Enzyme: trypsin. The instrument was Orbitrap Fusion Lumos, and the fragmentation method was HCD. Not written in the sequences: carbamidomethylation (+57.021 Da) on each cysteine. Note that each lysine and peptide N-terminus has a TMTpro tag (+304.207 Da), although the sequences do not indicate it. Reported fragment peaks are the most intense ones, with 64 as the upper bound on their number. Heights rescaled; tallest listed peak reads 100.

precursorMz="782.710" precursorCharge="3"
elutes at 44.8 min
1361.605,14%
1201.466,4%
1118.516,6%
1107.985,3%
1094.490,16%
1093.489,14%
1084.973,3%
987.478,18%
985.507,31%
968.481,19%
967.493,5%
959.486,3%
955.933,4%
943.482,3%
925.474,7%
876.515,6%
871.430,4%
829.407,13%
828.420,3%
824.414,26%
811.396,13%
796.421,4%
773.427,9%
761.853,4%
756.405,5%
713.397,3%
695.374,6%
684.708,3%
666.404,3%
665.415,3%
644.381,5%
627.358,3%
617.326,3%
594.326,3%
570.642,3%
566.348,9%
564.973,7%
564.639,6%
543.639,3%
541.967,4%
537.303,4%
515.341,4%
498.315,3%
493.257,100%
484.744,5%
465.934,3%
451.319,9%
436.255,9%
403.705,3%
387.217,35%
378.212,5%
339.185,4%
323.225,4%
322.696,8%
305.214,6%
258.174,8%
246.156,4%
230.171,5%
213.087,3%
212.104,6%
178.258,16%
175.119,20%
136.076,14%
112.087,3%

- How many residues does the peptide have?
  Length: 17 residues.

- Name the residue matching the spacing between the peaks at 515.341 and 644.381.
  The distance between the peaks is 129.040, which fits the residue mass of glutamate (E), 129.043.

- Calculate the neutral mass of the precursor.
  Subtract 1.00728 from the m/z and multiply the result by 3: 2345.108 Da.

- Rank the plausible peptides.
  MTGTEYMQDPDEEALRR
Confidence in the match: secure, 99%
Lower-ranked matches: nothing close

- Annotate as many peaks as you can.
  y8++: 493.257
y6++: 387.217
y8: 985.507
b5: 824.414
y1: 175.119
y8-NH3: 968.481
b6: 987.478
Imm-Y: 136.076
b9: 1361.605
y6: 773.427
b1: 436.255
y5++: 322.696
y4++: 258.174
b7: 1118.516
intact tag: 305.214
b4: 695.374
y8-NH3++: 484.744
y8-H2O: 967.493
y6-NH3: 756.405
y5: 644.381
y6-H2O++: 378.212
b2: 537.303
y4: 515.341
y16++: 955.933
y7-NH3: 871.430
a5: 796.421
y12++: 761.853
y5-NH3: 627.358
b3: 594.326
internal DP: 213.087
a6: 959.486
Imm-R-NH3: 112.087
y4-NH3: 498.315

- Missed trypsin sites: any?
  1 in total, after R16.

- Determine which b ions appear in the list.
  b1, b2, b3, b4, b5, b6, b7 and b9.